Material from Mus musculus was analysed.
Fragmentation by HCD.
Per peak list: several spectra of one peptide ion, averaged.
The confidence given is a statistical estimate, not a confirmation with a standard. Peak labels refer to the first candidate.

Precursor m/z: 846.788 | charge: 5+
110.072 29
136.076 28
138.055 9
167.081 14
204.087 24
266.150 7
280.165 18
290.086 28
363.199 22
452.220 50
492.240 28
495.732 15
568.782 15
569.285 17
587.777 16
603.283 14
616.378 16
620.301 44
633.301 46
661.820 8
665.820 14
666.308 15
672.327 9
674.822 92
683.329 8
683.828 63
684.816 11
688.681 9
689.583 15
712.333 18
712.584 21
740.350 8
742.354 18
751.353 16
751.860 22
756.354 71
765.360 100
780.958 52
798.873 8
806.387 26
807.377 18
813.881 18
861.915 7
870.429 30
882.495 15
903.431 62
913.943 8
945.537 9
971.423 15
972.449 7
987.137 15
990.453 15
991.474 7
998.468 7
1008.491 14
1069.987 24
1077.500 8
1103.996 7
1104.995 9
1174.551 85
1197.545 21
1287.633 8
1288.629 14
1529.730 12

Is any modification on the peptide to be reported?
Yes. To report: an iTRAQ 4-plex tag on the N-terminus, phosphorylation on S16 and carbamidomethylation on C23.

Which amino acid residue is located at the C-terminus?
The residue is arginine (R).

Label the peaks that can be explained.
{"110.072": "imm(H)", "136.076": "imm(Y)", "363.199": "y3", "452.220": "y7(2+)", "492.240": "y4", "495.732": "y8(2+)", "568.782": "b8(2+)", "569.285": "b8(2+)+i", "587.777": "y10(2+)", "620.301": "y5", "633.301": "b9(2+)", "674.822": "b10-H2O(2+)", "683.828": "b10(2+)", "756.354": "b11-H2O(2+)", "765.360": "b11(2+)", "806.387": "y6", "807.377": "y6+i", "813.881": "b12(2+)", "861.915": "b13-NH3(2+)", "870.429": "b13(2+)", "903.431": "y7", "913.943": "b14(2+)", "971.423": "y16(2+)", "972.449": "y8-H2O", "990.453": "y8", "991.474": "b7-NH3", "1008.491": "b7", "1077.500": "y9", "1103.996": "y19-H3PO4(2+)", "1174.551": "y10", "1287.633": "y11"}

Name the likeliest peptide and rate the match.
(+144.10)-LQQENNHQETYPLSVS(+79.97)PVENNHC(+57.02)LPSSPWQESTR, 98%

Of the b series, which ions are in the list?
b7, b8, b9, b10, b11, b12, b13 and b14.